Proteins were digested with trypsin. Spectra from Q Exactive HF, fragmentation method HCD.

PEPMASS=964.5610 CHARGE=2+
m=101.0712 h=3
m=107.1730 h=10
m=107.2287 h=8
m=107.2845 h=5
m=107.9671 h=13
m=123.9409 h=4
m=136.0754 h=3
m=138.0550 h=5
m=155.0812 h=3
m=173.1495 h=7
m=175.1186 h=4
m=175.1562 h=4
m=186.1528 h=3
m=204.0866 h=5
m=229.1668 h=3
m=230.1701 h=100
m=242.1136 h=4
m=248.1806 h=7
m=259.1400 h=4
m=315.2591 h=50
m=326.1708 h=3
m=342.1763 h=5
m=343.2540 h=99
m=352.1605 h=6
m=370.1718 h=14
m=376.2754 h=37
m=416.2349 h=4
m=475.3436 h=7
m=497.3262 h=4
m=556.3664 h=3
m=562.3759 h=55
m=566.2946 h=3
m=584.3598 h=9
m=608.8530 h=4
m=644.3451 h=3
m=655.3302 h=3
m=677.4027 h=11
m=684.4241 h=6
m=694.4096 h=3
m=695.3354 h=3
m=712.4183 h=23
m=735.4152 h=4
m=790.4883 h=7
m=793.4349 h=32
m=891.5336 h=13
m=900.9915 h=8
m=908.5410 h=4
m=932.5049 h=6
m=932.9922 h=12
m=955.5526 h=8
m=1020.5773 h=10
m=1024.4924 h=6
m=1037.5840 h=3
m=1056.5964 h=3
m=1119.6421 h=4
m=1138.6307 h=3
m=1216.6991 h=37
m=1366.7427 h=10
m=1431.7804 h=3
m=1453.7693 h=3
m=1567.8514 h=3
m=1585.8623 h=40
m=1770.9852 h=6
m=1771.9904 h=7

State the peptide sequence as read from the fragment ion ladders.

Precursor (2+) at m/z 964.5610: neutral mass 1927.107 Da.

y ions in order from the C-terminus, measured from water plus a proton (19.018):
y1 376.2754: +357.2576 = K(+229.16)
y2 475.3436: +99.0682 = V
y3 562.3759: +87.0323 = S
y4 677.4027: +115.0268 = D
y5 790.4883: +113.0856 = L/I
y6 891.5336: +101.0453 = T
y7 1020.5773: +129.0437 = E
y8 1119.6421: +99.0648 = V
y9 1216.6991: +97.0570 = P
y11 1431.7804: +215.0813 = a gap that could be N + T, or Q + S
y13 1585.8623: +154.0819 = a gap that could be G + P
Delta (MH+ - last y): 342.25 = L/I with the terminal +229.16

For the b series, read from the N-terminus and start from a proton (1.007):
b1 343.2540: +342.2467 = L/I with the terminal +229.16
b3 497.3262: +154.0722 = a gap that could be G + P
b4 584.3598: +87.0336 = S
b5 712.4183: +128.0585 = Q
b7 908.5410: +196.1227 = a gap that could be P + V
b8 1037.5840: +129.0430 = E
b9 1138.6307: +101.0467 = T
b11 1366.7427: +228.1120 = a gap that could be D + L/I, or E + V, or M + P
b12 1453.7693: +87.0266 = S
Spacing between the final b ion and MH+ minus water: 456.33 = a gap that could be K(+229.16) + V

Reading, N- to C-terminus: [+229.1629]-L[154.0722]SQPVETLDSVK[+229.1629] (unresolved stretches are given as masses). Read L as L or I.

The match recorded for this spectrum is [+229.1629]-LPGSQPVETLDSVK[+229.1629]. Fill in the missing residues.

PG weighs 154.074, for the gap of 154.0722.
The peptide's calculated mass is 1927.103 Da.

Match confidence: confident, 99%
What each peak is:
- 101.0712: imm. Q
- 155.0812: int PG
- 230.1701: cleaved tag
- 242.1136: int PGS
- 315.2591: a1
- 326.1708: int PVE
- 343.2540: b1
- 370.1718: int PGSQ
- 376.2754: y1
- 475.3436: y2
- 497.3262: b3
- 556.3664: a4
- 562.3759: y3
- 566.2946: int PGSQPV
- 584.3598: b4
- 608.8530: y9^2
- 655.3302: int PVETLD
- 677.4027: y4
- 684.4241: a5
- 694.4096: b5-H2O
- 712.4183: b5
- 790.4883: y5
- 793.4349: y13^2
- 891.5336: y6
- 908.5410: b7
- 955.5526: precursor-H2O^2
- 1020.5773: y7
- 1037.5840: b8
- 1119.6421: y8
- 1138.6307: b9
- 1216.6991: y9
- 1366.7427: b11
- 1431.7804: y11
- 1453.7693: b12
- 1567.8514: y13-H2O
- 1585.8623: y13